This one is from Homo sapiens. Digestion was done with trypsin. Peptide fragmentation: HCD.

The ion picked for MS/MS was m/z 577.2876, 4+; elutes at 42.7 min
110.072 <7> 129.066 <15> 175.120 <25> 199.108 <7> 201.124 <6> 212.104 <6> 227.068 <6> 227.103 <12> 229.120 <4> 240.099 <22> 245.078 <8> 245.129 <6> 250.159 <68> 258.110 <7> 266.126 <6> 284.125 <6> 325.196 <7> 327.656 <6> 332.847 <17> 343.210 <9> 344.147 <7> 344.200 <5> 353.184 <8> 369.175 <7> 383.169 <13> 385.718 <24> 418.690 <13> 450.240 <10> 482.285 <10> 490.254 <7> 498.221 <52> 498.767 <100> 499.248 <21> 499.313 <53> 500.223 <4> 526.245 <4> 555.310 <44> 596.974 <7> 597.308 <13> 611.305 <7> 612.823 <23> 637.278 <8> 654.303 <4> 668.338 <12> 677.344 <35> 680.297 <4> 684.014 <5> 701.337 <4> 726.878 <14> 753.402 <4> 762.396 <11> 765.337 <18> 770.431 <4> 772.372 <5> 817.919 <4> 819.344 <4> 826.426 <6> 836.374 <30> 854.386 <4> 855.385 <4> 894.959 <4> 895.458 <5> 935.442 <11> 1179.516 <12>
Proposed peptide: EQLM(ox)HQAVEDLPEGVDPARR - 0.99
Chemical formula: C96H156N30O34S | Precursor error: +4.0 ppm | Measured neutral mass: 2305.121 Da | Order not shown by the fragments: E1-Q2, L3-M4, G14-D16, P17-R19
Annotated peaks:
| m/z | ion |
|---|---|
| 498.767 | y9++ |
| 250.159 | y4++ |
| 499.313 | y4+ |
| 498.221 | PEGVD internal |
| 555.310 | y10++ |
| 677.344 | y12++ |
| 836.374 | b7-H2O+ |
| 175.120 | y1+ |
| 385.718 | y7++ |
| 612.823 | y11++ |
| 240.099 | b2-H2O+ |
| 765.337 | b6-H2O+ |
| 332.847 | y9+++ |
| 726.878 | y13++ |
| 383.169 | b6-H2O++ |
| 597.308 | y5-NH3+ |
| 418.690 | b7-H2O++ |
| 668.338 | y12-H2O++ |
| 1179.516 | b10-H2O+ |
| 227.103 | PE internal |
| 762.396 | y14++ |
| 935.442 | b8-H2O+ |
| 482.285 | y4-NH3+ |
| 450.240 | y8++ |
| 353.184 | b3-H2O+ |
| 637.278 | b5-H2O+ |
| 245.078 | ED internal |
| 199.108 | PE-CO internal |
| 344.147 | VED internal |
| 110.072 | Imm-H |
| 596.974 | y16+++ |
| 490.254 | y9-NH3++ |
| 258.110 | b2+ |
| 201.124 | VE-CO internal |
| 284.125 | PEG internal |
| 826.426 | y15++ |
| 227.068 | ED-H2O internal |
| 266.126 | HQ internal |
| 895.458 | y16++ 13C |
| 855.385 | b7+ 13C |
| 526.245 | QLM(ox)H internal |
| 229.120 | VE internal |
| 854.386 | b7+ |
| 500.223 | b4-H2O+ |
| 753.402 | y7-NH3+ |
| 770.431 | y7+ |
| 894.959 | y16++ |
| 817.919 | y15-NH3++ |